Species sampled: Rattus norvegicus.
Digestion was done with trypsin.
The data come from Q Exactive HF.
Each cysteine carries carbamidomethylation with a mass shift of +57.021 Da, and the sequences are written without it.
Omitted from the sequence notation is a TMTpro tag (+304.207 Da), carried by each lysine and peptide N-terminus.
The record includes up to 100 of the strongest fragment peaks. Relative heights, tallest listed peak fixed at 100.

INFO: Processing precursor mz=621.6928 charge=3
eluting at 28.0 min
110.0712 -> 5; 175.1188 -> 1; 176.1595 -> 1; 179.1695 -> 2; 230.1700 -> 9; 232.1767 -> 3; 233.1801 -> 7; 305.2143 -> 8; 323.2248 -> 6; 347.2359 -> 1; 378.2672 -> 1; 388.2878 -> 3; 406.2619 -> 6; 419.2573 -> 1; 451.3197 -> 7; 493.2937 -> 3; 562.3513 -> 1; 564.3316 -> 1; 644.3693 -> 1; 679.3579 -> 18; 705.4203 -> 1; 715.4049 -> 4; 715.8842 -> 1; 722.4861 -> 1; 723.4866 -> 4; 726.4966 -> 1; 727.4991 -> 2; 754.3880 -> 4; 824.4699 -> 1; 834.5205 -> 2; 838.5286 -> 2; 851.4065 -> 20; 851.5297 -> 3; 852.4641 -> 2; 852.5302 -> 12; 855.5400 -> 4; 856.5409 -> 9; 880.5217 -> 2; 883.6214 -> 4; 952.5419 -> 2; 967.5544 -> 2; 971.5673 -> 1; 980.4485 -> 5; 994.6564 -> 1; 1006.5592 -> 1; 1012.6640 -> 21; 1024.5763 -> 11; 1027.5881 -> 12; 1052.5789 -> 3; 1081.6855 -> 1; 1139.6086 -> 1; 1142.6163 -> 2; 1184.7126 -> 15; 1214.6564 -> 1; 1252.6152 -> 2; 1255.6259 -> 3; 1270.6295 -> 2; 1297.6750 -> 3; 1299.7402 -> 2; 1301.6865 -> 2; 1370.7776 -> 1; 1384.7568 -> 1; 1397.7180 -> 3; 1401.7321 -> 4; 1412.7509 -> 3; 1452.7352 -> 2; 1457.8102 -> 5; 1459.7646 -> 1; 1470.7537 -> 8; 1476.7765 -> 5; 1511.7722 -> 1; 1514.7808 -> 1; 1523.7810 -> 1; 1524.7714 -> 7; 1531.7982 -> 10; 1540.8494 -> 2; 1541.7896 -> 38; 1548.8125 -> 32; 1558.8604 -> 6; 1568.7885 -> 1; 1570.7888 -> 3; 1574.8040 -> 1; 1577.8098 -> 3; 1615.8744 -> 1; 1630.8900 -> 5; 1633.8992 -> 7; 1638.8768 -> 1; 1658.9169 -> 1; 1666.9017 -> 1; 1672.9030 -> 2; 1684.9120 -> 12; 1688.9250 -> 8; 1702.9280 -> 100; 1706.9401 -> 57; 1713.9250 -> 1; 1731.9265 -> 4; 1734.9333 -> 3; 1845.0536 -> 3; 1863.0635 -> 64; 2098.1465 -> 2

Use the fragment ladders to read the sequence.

Precursor record: m/z 621.6928 | charge 3+ | neutral mass 1862.057 Da.

y series from the C-terminal end, starting value H2O + H+ (19.018):
y1 451.3197: +432.3019 = K(+304.21)
y2 883.6214: +432.3017 = K(+304.21)
y3 1012.6640: +129.0426 = E
y5 1184.7126: +172.0486 = a gap, perhaps D + G
y6 1299.7402: +115.0276 = D
y7 1370.7776: +71.0374 = A
y8 1457.8102: +87.0326 = S
Final y -> MH+: 405.25 = T with the terminal +304.21

b ladder (N-terminus first), start = proton (1.007):
b1 406.2619: +405.2546 = T with the terminal +304.21
b2 493.2937: +87.0318 = S
b3 564.3316: +71.0379 = A
b4 679.3579: +115.0263 = D
b6 851.4065: +172.0486 = a gap, perhaps D + G
b7 980.4485: +129.0420 = E
b8 1412.7509: +432.3024 = K(+304.21)
MH+ less water exceeds the last b ion by 432.30, corresponding to K(+304.21)

These singly charged ions give only part of the sequence: TSAD[gap 172.0486]EKK.

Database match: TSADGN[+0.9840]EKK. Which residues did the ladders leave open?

Gap 172.0486 -> GN[+0.9840] (172.048)
Calculated mass 1862.057 Da; observed 1862.057 Da.

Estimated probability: 99%
Ions assigned:
305.2143,intact tag
378.2672,a1
406.2619,b1
451.3197,y1
493.2937,b2
564.3316,b3
679.3579,b4
851.4065,b6
883.6214,y2
980.4485,b7
994.6564,y3-H2O
1012.6640,y3
1184.7126,y5
1299.7402,y6
1370.7776,y7
1384.7568,a8
1412.7509,b8
1457.8102,y8
1863.0635,prec